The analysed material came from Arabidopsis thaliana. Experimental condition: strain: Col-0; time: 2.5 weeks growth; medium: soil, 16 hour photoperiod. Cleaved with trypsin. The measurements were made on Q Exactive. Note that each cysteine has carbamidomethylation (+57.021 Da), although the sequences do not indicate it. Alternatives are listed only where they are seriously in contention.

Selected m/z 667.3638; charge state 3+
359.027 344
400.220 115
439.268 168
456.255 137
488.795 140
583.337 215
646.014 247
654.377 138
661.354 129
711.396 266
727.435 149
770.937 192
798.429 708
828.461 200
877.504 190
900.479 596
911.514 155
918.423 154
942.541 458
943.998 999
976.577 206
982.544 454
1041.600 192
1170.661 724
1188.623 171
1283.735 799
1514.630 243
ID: LSGSDSGIIEVNLDRPVTK, near certain, 99%
PTMs: none
Formula: C85H146N24O31
Precursor error: +5.5 ppm
Bond coverage: 9 of 18
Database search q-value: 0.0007
Taxon: Arabidopsis thaliana
What each peak is: parent-H2O^3 at 661.354, y13^2 at 727.435, y14^2 at 770.937, y15^2 at 828.461, y17^2 at 900.479, y8 at 942.541, y18^2 at 943.998, y9 at 1041.600, y10 at 1170.661, y11 at 1283.735